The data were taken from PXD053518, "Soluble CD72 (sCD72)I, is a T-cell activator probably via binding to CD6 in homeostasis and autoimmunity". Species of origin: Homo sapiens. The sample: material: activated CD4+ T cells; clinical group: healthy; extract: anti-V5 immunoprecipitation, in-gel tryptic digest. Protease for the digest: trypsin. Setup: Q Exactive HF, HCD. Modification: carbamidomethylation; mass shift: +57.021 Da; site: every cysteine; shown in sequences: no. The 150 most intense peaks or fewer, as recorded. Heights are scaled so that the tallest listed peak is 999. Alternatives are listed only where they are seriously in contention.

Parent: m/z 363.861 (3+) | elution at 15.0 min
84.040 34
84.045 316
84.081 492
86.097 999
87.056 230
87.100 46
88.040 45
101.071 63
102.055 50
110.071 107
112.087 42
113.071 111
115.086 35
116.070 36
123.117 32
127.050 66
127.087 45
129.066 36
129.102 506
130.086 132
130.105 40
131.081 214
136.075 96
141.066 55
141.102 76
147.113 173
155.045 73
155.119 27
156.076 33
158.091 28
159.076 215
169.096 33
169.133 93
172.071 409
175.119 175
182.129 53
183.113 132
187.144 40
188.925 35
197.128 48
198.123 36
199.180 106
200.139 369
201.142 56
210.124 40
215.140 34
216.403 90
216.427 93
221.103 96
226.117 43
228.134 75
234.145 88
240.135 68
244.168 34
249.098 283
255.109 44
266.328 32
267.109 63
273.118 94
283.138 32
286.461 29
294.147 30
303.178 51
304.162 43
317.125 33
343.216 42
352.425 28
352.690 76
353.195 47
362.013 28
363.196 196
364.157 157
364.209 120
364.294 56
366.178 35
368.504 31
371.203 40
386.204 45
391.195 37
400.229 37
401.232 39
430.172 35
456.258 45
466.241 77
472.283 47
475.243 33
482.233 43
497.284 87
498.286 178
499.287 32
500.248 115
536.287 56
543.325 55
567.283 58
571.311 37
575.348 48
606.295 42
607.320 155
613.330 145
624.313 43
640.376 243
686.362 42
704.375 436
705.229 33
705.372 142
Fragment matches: immonium L/I 86.097; y1-18 129.102; immonium K-17 84.081; y6 704.375; y6-64 640.376; immonium N 87.056; b2 159.076; a2 131.081; y1 147.113; y5 607.320; y6 13C 705.372; y1-17 130.086; b3 273.118; y6^2 352.690; y4 536.287; y5-64 543.325; b2-18 141.066; y4-64 472.283; immonium L/I 13C 87.100; b4 386.204; b3-18 255.109; y5^2 304.162; y1-18 13C 130.105; internal-PANM[+15.9949] 430.172; internal-PAN 283.138
Candidates:
1. TGNLPANM[+15.9949]KK (0.99)
PTMs: oxidation on M8; Calculated monoisotopic mass: 1088.5648 Da; Explained intensity: 43%; Bonds covered: 6 of 9; Observed mass: 1088.561 Da; Order not fixed by the main ion series: T1-G2, N7-K9